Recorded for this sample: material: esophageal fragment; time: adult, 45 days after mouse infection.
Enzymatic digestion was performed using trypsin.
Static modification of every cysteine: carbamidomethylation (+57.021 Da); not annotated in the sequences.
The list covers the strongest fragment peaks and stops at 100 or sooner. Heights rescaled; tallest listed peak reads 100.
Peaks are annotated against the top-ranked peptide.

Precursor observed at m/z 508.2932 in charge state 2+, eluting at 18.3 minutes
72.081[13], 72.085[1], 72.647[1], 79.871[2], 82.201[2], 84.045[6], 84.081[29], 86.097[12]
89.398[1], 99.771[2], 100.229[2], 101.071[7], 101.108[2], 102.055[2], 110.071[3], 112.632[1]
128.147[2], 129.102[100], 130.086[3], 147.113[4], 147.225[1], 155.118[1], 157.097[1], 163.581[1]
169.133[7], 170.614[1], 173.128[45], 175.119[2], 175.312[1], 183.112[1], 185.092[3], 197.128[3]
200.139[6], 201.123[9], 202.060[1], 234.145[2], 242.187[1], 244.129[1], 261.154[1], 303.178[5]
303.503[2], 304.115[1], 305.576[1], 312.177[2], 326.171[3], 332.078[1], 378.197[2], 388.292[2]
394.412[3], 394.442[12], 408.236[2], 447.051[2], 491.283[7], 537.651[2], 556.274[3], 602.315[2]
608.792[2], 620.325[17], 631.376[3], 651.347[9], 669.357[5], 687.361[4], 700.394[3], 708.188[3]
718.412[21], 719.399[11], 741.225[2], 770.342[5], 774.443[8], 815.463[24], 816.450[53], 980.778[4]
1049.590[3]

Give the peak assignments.
y1 = 147.113 | y2 = 234.145 | y4 = 378.197 | y5 = 491.283 | y6 = 620.325 | y7 = 719.399 | y8 = 816.450 | b2 = 200.139 | y1-H2O = 129.102 | y1-NH3 = 130.086 | y6-H2O = 602.315 | b2-NH3 = 183.112 | PVE internal = 326.171 | immonium V = 72.081 | immonium E-H2O = 84.045 | immonium K-NH3 = 84.081 | immonium L/I = 86.097 | immonium K = 101.108 | immonium E = 102.055

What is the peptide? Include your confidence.
AKPVELGSSK, very high

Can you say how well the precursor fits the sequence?
Theoretical m/z = 508.2928, thus error = +0.9 ppm.